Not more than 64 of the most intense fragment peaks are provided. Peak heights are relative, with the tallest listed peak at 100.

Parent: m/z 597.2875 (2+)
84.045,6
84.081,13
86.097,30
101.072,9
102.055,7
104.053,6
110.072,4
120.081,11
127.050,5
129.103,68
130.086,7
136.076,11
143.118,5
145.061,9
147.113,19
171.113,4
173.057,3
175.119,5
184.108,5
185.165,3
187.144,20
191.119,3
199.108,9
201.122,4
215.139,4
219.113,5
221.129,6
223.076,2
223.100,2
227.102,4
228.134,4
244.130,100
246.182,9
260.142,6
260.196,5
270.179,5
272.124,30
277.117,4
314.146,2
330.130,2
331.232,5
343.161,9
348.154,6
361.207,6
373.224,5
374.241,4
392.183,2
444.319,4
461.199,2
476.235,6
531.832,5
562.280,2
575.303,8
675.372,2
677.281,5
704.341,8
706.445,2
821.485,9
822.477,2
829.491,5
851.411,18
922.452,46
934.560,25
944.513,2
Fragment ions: {"imm(E-H2O)": 84.045, "imm(K-NH3)": 84.081, "imm(E)": 102.055, "imm(F)": 120.081, "y1-H2O": 129.103, "y1-NH3": 130.086, "VA-CO internal": 143.118, "a1": 145.061, "y1": 147.113, "VA internal": 171.113, "b1": 173.057, "AF-CO internal": 191.119, "AF internal": 219.113, "a2": 244.130, "y2": 246.182, "b2": 272.124, "FE internal": 277.117, "VDD internal": 330.130, "b3": 343.161, "AFE internal": 348.154, "y3": 361.207, "y4": 476.235, "y5": 575.303, "y6": 704.341, "y7": 851.411, "y8": 922.452}
Peptide: [Carbamidomethyl]-DVAFEVDDVK
Match confidence: fair
Lower-ranked matches: D[Carbamidomethyl]VAFEVDDVK (speculative)
The peaks do not settle the modification site.
Neutral mass: 1192.560 Da

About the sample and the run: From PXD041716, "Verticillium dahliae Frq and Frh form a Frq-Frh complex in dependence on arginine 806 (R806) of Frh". Sample species: Verticillium dahliae JR2. Sample conditions: strain: JR2; material: mycelium; medium: simulated xylem medium; time: 2 days; extract: GFP pull-down eluate. Proteins were subjected to digestion with trypsin. Instrument = Q Exactive HF. Fragments with a clear isotope pattern were recalculated as singly charged ions.